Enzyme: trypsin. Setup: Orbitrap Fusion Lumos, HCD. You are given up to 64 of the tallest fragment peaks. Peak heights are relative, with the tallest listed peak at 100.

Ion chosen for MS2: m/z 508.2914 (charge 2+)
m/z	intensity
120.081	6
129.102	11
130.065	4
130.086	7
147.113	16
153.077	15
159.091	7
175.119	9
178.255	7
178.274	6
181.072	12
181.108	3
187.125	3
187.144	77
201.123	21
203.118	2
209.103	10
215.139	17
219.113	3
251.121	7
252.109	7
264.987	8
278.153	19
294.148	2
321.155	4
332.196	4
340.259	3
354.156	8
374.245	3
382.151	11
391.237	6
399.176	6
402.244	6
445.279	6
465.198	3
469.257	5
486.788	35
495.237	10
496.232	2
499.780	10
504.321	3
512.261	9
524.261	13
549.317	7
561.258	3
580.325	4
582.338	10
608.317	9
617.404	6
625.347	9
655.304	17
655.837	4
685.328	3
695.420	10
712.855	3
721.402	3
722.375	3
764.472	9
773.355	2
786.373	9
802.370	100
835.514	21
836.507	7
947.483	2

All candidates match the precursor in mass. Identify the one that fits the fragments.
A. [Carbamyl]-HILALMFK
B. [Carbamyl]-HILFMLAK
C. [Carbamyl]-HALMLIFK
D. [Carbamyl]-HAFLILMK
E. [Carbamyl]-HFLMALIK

Choice D ([Carbamyl]-HAFLILMK). Tally of matched b and y ions: 3 for A, 3 for B, 6 for C, 12 for D and 3 for E.

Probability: 0.90
Annotated peaks: 147.113 = y1 | 278.153 = y2 | 391.237 = y3 | 504.321 = y4 | 617.404 = y5 | 764.472 = y6 | 835.514 = y7 | 181.072 = b1 | 252.109 = b2 | 399.176 = b3 | 512.261 = b4 | 625.347 = b5 | 129.102 = y1-H2O | 130.086 = y1-NH3 | 153.077 = a1 | 499.780 = precursor-NH3^2 | 332.196 = int. AFL | 340.259 = int. LIL | 374.245 = int. FLI | 445.279 = int. AFLI | 120.081 = imm(F)